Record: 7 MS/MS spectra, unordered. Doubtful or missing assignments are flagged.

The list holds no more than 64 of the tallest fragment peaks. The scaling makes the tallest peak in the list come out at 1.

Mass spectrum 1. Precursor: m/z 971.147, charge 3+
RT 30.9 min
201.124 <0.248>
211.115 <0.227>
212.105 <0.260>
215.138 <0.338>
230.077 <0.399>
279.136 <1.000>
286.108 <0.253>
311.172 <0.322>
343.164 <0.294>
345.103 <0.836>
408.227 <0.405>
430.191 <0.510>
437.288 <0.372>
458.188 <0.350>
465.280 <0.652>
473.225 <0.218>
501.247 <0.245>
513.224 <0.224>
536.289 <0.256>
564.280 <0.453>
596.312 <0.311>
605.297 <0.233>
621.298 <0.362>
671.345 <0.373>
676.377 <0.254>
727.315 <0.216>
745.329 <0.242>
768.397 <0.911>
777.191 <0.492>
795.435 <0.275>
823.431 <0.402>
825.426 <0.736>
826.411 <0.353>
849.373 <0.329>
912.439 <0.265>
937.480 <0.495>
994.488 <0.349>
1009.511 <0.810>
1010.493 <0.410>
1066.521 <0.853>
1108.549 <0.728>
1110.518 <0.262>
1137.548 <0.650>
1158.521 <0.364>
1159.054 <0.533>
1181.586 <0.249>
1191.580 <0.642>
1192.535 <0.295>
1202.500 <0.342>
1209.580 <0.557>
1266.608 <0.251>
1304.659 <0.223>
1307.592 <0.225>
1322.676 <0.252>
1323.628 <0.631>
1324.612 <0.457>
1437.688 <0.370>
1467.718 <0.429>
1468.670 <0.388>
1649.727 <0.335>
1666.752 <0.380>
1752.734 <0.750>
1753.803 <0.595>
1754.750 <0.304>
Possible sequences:
#1 GLTGPIGPP[+15.9949]GP[+15.9949]AGAP[+15.9949]GDKGEAGPSGPP[+15.9949]GPTGAR | long shot, 10%
#2 GLTGPIGP[+15.9949]P[+15.9949]GPAGAP[+15.9949]GDKGEAGPSGPP[+15.9949]GPTGAR | long shot, 10%
#3 GLTGP[+15.9949]IGPP[+15.9949]GPAGAP[+15.9949]GDKGEAGPSGPP[+15.9949]GPTGAR | long shot, 10%
The doubt is over which residue is modified.
Identified fragments, taking the likeliest candidate:
* 311.172 = b4-H2O
* 408.227 = b5-H2O
* 430.191 = internal-DKGE
* 671.345 = y7
* 768.397 = y8
* 825.426 = y9
* 912.439 = y10
* 1009.511 = y11
* 1066.521 = y12
* 1137.548 = y13
* 1266.608 = y14
* 1323.628 = y15
* 1324.612 = b31-H2O²⁺

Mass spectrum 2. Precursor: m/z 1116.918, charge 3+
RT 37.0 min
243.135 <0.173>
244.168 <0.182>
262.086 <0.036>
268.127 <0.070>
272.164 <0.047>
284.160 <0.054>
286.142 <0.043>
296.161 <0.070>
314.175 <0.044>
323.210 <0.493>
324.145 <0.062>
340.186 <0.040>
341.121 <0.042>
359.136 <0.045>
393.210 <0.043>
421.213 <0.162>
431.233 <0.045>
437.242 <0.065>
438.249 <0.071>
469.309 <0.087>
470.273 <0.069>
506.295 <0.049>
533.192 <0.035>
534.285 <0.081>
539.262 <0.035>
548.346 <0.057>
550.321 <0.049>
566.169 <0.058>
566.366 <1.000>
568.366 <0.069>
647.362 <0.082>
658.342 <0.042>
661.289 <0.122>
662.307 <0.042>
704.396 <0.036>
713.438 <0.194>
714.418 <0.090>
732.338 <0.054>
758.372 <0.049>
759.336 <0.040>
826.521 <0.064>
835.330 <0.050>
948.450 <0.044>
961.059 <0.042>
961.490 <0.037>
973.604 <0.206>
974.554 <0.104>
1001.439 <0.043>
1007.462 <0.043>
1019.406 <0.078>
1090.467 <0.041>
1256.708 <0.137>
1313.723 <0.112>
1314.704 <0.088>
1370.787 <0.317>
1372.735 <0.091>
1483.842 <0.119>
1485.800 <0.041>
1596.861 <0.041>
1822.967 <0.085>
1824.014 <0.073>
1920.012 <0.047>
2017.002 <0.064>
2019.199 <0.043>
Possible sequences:
#1 [+42.0106]-TVAPSTC[+57.0215]SKPTC[+57.0215]PPPELLGGPSVFIFPPKPK | long shot, 35%
Identified fragments:
* 243.135 = b2
* 244.168 = y2
* 262.086 = internal-TC[+57.0215]
* 268.127 = internal-PST-H2O
* 284.160 = internal-PSV
* 286.142 = internal-PST
* 296.161 = b3-H2O
* 314.175 = b3
* 323.210 = internal-PPK
* 340.186 = internal-PEL
* 393.210 = b4-H2O
* 431.233 = internal-PSVF
* 437.242 = internal-PPEL
* 469.309 = y4
* 550.321 = internal-PPELL
* 566.366 = y5
* 713.438 = y6
* 759.336 = b7
* 826.521 = y7
* 973.604 = y8
* 1370.787 = y13
* 1483.842 = y14

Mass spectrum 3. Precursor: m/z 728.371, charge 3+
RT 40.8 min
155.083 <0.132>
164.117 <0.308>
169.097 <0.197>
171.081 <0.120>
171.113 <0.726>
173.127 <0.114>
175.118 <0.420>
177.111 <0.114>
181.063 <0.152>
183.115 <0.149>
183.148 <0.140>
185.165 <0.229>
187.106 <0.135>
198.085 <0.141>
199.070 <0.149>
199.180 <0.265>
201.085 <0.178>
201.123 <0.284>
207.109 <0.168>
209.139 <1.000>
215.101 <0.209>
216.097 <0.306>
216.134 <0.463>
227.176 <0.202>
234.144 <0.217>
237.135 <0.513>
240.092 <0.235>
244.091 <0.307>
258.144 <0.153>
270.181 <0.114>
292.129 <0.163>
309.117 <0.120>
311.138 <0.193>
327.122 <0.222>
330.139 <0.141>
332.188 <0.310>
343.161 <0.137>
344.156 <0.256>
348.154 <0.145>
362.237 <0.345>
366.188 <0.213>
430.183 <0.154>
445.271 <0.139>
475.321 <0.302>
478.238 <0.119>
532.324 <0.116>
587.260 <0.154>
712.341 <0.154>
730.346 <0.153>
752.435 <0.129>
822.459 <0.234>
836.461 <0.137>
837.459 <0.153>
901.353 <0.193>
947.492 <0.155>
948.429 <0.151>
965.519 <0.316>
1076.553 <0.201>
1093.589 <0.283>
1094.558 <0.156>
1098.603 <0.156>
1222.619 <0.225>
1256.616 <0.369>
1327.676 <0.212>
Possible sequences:
#1 GIVDQSQQAYQE[+14.0157]AFEISKK | long shot, 35%
Identified fragments:
* 171.113 = b2
* 270.181 = b3
* 362.237 = y3
* 475.321 = y4
* 822.459 = y7
* 965.519 = y8
* 1076.553 = y9-NH3
* 1093.589 = y9
* 1327.676 = y11

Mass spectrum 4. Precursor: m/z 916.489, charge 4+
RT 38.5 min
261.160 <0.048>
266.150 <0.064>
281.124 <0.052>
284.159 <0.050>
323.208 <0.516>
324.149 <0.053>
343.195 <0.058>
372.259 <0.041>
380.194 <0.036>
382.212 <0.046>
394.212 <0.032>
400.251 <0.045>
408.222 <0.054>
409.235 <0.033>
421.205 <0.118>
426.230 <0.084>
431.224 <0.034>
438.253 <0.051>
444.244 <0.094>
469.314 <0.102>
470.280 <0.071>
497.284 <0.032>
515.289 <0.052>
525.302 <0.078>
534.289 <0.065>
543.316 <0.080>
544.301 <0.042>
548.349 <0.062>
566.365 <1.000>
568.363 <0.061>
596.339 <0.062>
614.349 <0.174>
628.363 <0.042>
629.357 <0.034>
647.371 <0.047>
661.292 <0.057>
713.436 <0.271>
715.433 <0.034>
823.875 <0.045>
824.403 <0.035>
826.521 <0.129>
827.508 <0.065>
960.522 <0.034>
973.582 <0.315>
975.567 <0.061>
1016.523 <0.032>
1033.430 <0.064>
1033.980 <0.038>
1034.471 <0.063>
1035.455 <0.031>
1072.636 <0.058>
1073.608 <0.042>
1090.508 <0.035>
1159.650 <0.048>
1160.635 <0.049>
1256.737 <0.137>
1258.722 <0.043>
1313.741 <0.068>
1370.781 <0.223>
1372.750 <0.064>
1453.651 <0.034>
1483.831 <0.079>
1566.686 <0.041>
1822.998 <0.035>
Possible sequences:
#1 VDKTVAPSTC[+71.0371]SKPTC[+57.0215]PPPELLGGPSVFIFPPKPK | long shot, 30%
Identified fragments:
* 261.160 = internal-FI
* 266.150 = internal-PSV-H2O
* 284.159 = internal-PSV
* 323.208 = internal-PPK
* 343.195 = b3
* 372.259 = y3
* 400.251 = internal-KTVA
* 421.205 = internal-PPPE
* 426.230 = b4-H2O
* 431.224 = internal-PSVF
* 444.244 = b4
* 469.314 = y4
* 525.302 = b5-H2O
* 534.289 = internal-PPPEL
* 543.316 = b5
* 566.365 = y5
* 596.339 = b6-H2O
* 614.349 = b6
* 647.371 = internal-PPPELL
* 713.436 = y6
* 826.521 = y7
* 973.582 = y8
* 1033.980 = b19²⁺
* 1072.636 = y9
* 1256.737 = y11
* 1313.741 = y12
* 1370.781 = y13

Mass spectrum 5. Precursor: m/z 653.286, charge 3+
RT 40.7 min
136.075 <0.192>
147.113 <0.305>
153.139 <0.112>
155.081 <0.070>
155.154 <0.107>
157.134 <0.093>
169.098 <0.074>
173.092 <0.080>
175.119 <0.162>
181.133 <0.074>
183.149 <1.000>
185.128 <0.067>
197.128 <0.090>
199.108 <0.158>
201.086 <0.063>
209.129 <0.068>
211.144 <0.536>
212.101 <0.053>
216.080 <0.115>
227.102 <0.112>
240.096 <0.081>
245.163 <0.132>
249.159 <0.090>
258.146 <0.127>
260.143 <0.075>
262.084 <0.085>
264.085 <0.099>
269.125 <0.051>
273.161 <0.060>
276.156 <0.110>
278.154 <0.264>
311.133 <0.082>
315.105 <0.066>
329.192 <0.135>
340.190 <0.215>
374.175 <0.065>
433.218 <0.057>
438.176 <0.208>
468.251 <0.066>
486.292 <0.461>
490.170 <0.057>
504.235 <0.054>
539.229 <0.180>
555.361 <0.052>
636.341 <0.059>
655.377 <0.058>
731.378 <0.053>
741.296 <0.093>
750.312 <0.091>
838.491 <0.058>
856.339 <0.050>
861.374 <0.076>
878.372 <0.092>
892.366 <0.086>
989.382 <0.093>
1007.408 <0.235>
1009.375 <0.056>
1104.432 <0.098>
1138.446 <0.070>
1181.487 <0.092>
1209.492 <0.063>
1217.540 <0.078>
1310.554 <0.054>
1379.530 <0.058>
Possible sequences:
#1 [+26.0157]-LAEQAERYDDMATC[+57.0215]MK | very likely, 85%
Bond coverage: 9 of 15 | Organism: Mus musculus
Identified fragments:
* 136.075 = imm(Y)
* 147.113 = y1
* 183.149 = a2
* 211.144 = b2
* 260.143 = y2-H2O
* 278.154 = y2
* 340.190 = b3
* 438.176 = y3
* 468.251 = b4
* 539.229 = y4
* 741.296 = y6
* 856.339 = y7
* 1217.540 = b10

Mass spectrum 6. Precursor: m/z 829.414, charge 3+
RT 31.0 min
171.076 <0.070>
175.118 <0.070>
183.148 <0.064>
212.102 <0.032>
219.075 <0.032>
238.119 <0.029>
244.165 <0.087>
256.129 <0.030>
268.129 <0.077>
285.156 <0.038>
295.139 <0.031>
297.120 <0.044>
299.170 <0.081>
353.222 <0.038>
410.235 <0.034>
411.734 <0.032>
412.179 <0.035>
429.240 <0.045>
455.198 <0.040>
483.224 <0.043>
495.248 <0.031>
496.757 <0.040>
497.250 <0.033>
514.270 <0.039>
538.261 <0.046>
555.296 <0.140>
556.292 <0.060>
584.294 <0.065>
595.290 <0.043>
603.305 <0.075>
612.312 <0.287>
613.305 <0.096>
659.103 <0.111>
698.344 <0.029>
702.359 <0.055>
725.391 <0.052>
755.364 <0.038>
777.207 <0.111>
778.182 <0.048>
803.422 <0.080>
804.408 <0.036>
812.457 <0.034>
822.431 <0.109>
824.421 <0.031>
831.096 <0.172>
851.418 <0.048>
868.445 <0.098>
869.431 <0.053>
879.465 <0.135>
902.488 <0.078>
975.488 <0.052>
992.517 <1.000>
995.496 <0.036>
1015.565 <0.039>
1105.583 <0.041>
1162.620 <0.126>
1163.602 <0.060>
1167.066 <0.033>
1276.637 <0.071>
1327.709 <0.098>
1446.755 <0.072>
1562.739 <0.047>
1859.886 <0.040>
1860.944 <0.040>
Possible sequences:
#1 GPP[+15.9949]GSAGSP[+15.9949]GKDGLNGLP[+15.9949]GPIGPP[+15.9949]GP[+15.9949]R | long shot, 20%
#2 GPP[+15.9949]GSAGSP[+15.9949]GKDGLNGLP[+15.9949]GPIGP[+15.9949]P[+15.9949]GPR | long shot, 20%
#3 GP[+15.9949]PGSAGSP[+15.9949]GKDGLNGLP[+15.9949]GPIGPP[+15.9949]GP[+15.9949]R | long shot, 15%
#4 GP[+15.9949]PGSAGSP[+15.9949]GKDGLNGLP[+15.9949]GPIGP[+15.9949]P[+15.9949]GPR | long shot, 15%
The doubt is over which residue is modified.
Identified fragments, taking the likeliest candidate:
* 171.076 = internal-P[+15.9949]G
* 175.118 = y1
* 268.129 = b3
* 285.156 = internal-GLN
* 299.170 = internal-P[+15.9949]GK
* 411.734 = y8²⁺
* 412.179 = b5
* 483.224 = b6
* 496.757 = y10²⁺
* 538.261 = y5-NH3
* 555.296 = y5
* 595.290 = y6-NH3
* 612.312 = y6
* 725.391 = y7
* 822.431 = y8
* 879.465 = y9
* 975.488 = y10-NH3
* 992.517 = y10
* 1105.583 = y11
* 1162.620 = y12
* 1446.755 = y15

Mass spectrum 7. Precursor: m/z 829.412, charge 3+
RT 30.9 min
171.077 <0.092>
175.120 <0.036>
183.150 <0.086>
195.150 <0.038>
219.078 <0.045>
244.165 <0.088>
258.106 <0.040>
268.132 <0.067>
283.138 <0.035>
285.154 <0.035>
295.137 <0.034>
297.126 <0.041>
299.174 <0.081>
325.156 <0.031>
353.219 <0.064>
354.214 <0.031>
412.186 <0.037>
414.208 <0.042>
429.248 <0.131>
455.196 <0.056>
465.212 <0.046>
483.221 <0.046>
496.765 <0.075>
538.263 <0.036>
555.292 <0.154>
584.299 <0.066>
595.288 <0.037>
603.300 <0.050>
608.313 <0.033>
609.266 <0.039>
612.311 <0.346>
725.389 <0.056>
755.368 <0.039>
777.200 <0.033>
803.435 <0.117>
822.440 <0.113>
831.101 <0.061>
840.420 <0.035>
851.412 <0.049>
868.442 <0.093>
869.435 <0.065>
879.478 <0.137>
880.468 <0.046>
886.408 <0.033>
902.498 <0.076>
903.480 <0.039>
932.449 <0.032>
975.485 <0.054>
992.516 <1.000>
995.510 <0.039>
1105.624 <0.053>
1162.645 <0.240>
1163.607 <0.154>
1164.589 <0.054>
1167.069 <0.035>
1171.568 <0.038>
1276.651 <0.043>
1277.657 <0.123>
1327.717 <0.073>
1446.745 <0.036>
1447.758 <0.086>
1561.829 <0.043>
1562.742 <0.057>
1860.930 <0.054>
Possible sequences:
#1 GPP[+15.9949]GSAGSP[+15.9949]GKDGLNGLP[+15.9949]GPIGP[+15.9949]P[+15.9949]GPR | long shot, 20%
#2 GPP[+15.9949]GSAGSP[+15.9949]GKDGLNGLP[+15.9949]GPIGPP[+15.9949]GP[+15.9949]R | long shot, 20%
#3 GP[+15.9949]PGSAGSP[+15.9949]GKDGLNGLP[+15.9949]GPIGP[+15.9949]P[+15.9949]GPR | long shot, 15%
#4 GP[+15.9949]PGSAGSP[+15.9949]GKDGLNGLP[+15.9949]GPIGPP[+15.9949]GP[+15.9949]R | long shot, 15%
The doubt is over which residue is modified.
Identified fragments, taking the likeliest candidate:
* 171.077 = internal-P[+15.9949]G
* 175.120 = y1
* 268.132 = b3
* 299.174 = internal-P[+15.9949]GK
* 325.156 = b4
* 412.186 = b5
* 465.212 = b6-H2O
* 483.221 = b6
* 496.765 = y10²⁺
* 538.263 = y5-NH3
* 555.292 = y5
* 595.288 = y6-NH3
* 609.266 = b8-H2O
* 612.311 = y6
* 725.389 = y7
* 822.440 = y8
* 879.478 = y9
* 975.485 = y10-NH3
* 992.516 = y10
* 1276.651 = y13
* 1446.745 = y15

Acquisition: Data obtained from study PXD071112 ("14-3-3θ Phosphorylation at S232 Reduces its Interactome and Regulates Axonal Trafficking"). Sample origin: Mus musculus. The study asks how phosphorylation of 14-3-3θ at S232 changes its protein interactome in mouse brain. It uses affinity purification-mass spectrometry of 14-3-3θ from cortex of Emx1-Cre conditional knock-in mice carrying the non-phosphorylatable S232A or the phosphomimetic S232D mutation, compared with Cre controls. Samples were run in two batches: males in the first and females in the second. The sample was digested using trypsin. Instrument: LTQ Orbitrap Velos (fragmentation by HCD).